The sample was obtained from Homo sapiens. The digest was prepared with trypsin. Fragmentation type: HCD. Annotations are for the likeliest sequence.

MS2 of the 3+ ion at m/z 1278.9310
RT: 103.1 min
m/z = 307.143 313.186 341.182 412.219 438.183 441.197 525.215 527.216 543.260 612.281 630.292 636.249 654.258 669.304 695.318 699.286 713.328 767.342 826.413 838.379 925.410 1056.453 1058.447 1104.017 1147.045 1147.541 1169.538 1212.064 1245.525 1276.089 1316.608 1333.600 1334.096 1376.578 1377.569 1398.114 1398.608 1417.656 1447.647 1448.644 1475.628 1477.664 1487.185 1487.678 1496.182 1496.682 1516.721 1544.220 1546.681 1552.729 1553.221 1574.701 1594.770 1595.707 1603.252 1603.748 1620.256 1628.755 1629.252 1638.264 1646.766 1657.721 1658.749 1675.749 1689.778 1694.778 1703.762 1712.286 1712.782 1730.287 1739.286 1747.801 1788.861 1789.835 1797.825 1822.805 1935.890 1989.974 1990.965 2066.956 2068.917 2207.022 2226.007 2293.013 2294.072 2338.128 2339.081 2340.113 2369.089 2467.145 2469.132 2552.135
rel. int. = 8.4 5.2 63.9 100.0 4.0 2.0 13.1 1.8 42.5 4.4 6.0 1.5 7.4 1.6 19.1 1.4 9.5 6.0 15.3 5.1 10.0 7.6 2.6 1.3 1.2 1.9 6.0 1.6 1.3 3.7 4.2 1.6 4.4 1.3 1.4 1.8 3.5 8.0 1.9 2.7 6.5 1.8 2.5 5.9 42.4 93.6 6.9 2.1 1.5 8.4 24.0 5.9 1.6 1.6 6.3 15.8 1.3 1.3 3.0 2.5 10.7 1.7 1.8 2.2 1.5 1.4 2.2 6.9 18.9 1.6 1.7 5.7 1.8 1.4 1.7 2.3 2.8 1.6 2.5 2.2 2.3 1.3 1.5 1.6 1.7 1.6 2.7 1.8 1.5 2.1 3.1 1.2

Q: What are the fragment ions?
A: b4 412.219; y26^2 13C 1496.682; b3 341.182; b5 543.260; y26^2 1496.182; y27^2 13C 1553.221; y30^2 13C 1712.782; y28^2 13C 1603.748; b8-H2O 826.413; y4 525.215; y29^2 1646.766; y8 925.410; b7-H2O 713.328; y27^2 1552.729; y2 307.143; y12 1417.656; y9 1056.453; y5 654.258; y30^2 1712.286; y13 1516.721; y28^2 1603.252; y6 767.342; y10 1169.538; b6 630.292; y26-NH3^2 1487.678; y31^2 1747.801; a3 313.186; y7 838.379; b6-H2O 612.281; y11 1316.608; y3 438.183; y22^2 1276.089; y24^2 13C 1398.608; y26-H2O^2 1487.185; y29-NH3^2 1638.264; y17 13C 1990.965; y30-NH3^2 1703.762; y27-NH3^2 1544.220; int. PVED 441.197; y20^2 13C 1147.541; y25^2 1447.647; y24^2 1398.114; y31-NH3^2 1739.286; y17 1989.974; y5-H2O 636.249; int. PVEDEE 699.286; y20^2 1147.045

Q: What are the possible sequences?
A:
#1 [Acetyl]-AQVAMSTLPVEDEESSESRMVVTFLMSALESMC[Carbamidomethyl]K (confidence 0.99)